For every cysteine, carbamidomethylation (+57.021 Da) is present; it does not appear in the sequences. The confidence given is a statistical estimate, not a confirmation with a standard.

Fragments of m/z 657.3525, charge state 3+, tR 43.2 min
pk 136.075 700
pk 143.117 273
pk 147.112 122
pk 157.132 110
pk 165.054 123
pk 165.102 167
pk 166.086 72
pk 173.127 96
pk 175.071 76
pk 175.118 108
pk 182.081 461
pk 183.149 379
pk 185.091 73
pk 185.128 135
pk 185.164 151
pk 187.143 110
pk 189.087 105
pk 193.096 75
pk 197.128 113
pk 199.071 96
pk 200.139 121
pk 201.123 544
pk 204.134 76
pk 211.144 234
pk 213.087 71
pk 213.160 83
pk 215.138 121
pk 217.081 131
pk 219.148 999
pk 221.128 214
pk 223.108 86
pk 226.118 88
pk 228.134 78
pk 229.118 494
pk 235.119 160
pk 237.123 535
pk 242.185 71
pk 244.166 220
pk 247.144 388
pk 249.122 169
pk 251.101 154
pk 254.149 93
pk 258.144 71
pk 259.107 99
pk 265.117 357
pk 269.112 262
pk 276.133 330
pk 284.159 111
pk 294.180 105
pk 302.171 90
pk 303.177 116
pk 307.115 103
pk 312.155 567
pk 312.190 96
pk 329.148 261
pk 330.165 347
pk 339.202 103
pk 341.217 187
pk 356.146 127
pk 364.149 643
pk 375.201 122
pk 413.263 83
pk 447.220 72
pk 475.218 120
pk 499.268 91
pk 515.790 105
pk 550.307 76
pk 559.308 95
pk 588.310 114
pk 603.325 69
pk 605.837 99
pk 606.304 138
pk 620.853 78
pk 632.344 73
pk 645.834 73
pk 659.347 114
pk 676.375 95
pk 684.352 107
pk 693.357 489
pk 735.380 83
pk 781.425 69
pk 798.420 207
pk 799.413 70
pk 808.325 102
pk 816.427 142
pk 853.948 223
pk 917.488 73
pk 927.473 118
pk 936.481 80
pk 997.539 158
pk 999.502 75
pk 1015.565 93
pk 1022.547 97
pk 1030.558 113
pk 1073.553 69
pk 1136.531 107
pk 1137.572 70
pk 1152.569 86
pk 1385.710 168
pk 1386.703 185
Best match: VFQPLPHENKPLTLSSY - 0.90
Formula: C92H140N22O26; Bond coverage: 7 of 16; Cleavage: one end was not made by the enzyme; Residues whose order the peaks leave open: V1-F2, P4-L5, P6-E8, N9-L14
Marked peaks: 182.081 y1 +Y | 269.112 y2 +S | 356.146 y3 +S | 1022.547 y9 | 1385.710 y12 +PHE | 693.357 y12^2 | 798.420 y14^2 +PL | 247.144 b2 +VF | 375.201 b3 +Q | 251.101 y2-H2O | 684.352 y12-H2O^2 | 853.948 y15-NH3^2 | 927.473 y16-NH3^2 | 219.148 a2 | 284.159 int(TLS-H2O) | 294.180 int(PLT-H2O) | 302.171 int(TLS) | 312.190 int(PLT) | 339.202 int(QPL) | 136.075 Y immonium | 1386.703 y12 isotope

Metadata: Sample details: genotype: wild type; material: lung. The peptides come from proteins digested with trypsin. Fragmentation used: HCD.